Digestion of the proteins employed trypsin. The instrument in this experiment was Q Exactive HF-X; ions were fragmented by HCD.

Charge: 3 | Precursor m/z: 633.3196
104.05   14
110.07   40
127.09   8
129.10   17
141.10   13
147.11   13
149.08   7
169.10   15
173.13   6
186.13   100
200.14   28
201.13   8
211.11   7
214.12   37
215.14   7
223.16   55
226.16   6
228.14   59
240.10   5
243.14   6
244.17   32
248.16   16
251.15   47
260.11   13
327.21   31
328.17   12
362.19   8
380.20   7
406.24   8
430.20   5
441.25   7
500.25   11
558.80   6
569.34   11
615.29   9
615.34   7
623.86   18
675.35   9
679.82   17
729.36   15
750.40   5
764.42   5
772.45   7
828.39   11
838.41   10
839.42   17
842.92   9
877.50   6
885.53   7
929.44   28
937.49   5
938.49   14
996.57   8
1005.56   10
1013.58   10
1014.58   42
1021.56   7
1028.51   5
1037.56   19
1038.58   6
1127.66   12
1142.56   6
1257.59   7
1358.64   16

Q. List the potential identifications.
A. NVNLVTDNVTNVDHDTK, 99%

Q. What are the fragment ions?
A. 110.07 = Imm-H, 129.10 = y1-H2O, 147.11 = y1, 186.13 = a2, 214.12 = b2, 248.16 = y2, 328.17 = b3, 430.20 = int(VTDN), 441.25 = b4, 500.25 = y4, 679.82 = y12²⁺, 729.36 = y13²⁺, 828.39 = y7, 842.92 = y15²⁺, 929.44 = y8, 1028.51 = y9, 1142.56 = y10, 1257.59 = y11, 1358.64 = y12
Likely co-fragmented peptide: VQVVYGGADISR, charge 2, m/z 632.35; its peaks: 228.14 = b2, 327.21 = b3, 675.35 = y7, 838.41 = y8, 937.49 = y9